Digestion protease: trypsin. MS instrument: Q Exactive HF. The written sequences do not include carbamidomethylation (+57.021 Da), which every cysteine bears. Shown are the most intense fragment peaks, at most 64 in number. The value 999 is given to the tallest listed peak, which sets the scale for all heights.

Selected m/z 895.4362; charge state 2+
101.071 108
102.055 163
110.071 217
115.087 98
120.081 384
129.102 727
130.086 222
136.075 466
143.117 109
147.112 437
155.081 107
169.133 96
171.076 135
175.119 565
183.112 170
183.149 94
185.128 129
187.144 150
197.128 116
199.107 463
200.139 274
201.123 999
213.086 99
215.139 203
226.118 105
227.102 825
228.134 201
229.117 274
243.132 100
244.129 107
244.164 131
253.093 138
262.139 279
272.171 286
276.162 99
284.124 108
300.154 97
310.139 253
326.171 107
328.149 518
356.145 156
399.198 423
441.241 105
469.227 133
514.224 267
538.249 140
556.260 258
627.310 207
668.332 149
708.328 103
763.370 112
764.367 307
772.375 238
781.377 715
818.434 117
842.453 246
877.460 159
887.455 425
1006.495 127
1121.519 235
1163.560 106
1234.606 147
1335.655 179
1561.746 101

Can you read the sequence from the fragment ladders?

With m/z 895.4362 and charge 2+, the precursor has a neutral mass of 1788.858 Da.

From the C-terminus, the y series, with water plus one proton (19.018) as its origin:
y1 147.112: +128.094 = K
y2 262.139: +115.027 = possibly D
y3 399.198: +137.059 = H
y4 514.224: +115.026 = D
y5 627.310: +113.086 = L/I
y6 764.367: +137.057 = H
y7 877.460: +113.093 = L/I
y8 1006.495: +129.035 = E
y9 1121.519: +115.024 = possibly D
y10 1234.606: +113.087 = L/I
y11 1335.655: +101.049 = T
y13 1561.746: +226.091 = a gap, perhaps E + P
MH+ - last y ion: 228.12 = a gap, perhaps D + L/I, or E + V

b series | from N-terminus | start H+ (1.007):
b2 229.117: +228.110 = a gap, perhaps D + L/I, or E + V, or M + P
b3 326.171: +97.054 = P
b5 556.260: +230.089 = a gap, perhaps E + T, or M + V
b 1163.560: +607.300 = a gap that this step does not resolve

The complement of y 1335.655 lies 129.05 from b 326.171: E

Combined: <228.110>PETL<115.024>ELHLDH<115.027>K. These steps give only the mass of each gap. Read L as L or I.

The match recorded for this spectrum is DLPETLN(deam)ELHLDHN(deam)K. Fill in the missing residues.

228.110 Da is DL, whose residues add up to 228.111.
115.024 Da is N(deam), whose residues add up to 115.027.
115.027 Da is N(deam), whose residues add up to 115.027.
Peptide mass: 1788.853 Da (calculated).

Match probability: 0.99
Matched peaks: {"imm E": 102.055, "imm H": 110.071, "y1-H2O": 129.102, "y1-NH3": 130.086, "y1": 147.112, "internal TL-CO": 187.144, "internal TL-H2O": 197.128, "internal PE-CO": 199.107, "a2": 201.123, "internal TL": 215.139, "internal PE": 227.102, "b2": 229.117, "internal EL": 243.132, "y2-H2O": 244.129, "internal DH": 253.093, "y2": 262.139, "internal PET-H2O": 310.139, "b3": 326.171, "internal PET": 328.149, "y3": 399.198, "y4": 514.224, "b5-H2O": 538.249, "b5": 556.260, "y5": 627.310, "y11(2+)": 668.332, "y6": 764.367, "y13-H2O(2+)": 772.375, "y13(2+)": 781.377, "y7": 877.460, "y8": 1006.495, "y9": 1121.519, "b10": 1163.560, "y10": 1234.606, "y11": 1335.655, "y13": 1561.746}